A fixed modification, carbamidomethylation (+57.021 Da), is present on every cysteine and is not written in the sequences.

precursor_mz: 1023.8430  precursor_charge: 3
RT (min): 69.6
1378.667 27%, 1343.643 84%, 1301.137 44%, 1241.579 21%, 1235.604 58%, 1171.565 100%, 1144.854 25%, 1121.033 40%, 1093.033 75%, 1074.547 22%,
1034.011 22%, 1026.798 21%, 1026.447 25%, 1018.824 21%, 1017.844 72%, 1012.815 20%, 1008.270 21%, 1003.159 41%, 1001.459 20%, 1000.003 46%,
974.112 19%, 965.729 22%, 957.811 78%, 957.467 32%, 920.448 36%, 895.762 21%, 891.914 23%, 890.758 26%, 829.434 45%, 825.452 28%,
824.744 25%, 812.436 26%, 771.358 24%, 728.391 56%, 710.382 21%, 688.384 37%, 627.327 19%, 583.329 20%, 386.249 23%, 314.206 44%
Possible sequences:
  SLIASQQTGGEQTQVQCTLDVHAIN(deam)ELK | low, 55%
Measured neutral mass: 3068.507 Da
Interpreted peaks:
1378.667 27% y25++, 1343.643 84% none, 1301.137 44% none, 1241.579 21% none, 1235.604 58% y22++, 1171.565 100% y21++, 1144.854 25% none, 1121.033 40% y20++, 1093.033 75% none, 1074.547 22% none,
1034.011 22% none, 1026.798 21% none, 1026.447 25% none, 1018.824 21% none, 1017.844 72% p-H2O+++, 1012.815 20% none, 1008.270 21% none, 1003.159 41% none, 1001.459 20% none, 1000.003 46% none,
974.112 19% none, 965.729 22% none, 957.811 78% none, 957.467 32% none, 920.448 36% none, 895.762 21% none, 891.914 23% none, 890.758 26% none, 829.434 45% b8, 825.452 28% y7,
824.744 25% none, 812.436 26% none, 771.358 24% none, 728.391 56% b7, 710.382 21% b7-H2O, 688.384 37% y6, 627.327 19% none, 583.329 20% none, 386.249 23% none, 314.206 44% b3

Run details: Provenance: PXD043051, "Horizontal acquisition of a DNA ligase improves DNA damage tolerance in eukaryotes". The sample material stems from Adineta vaga. Experimental condition: material: whole animal soluble protein extract. Digested with trypsin. Data were collected on timsTOF Pro.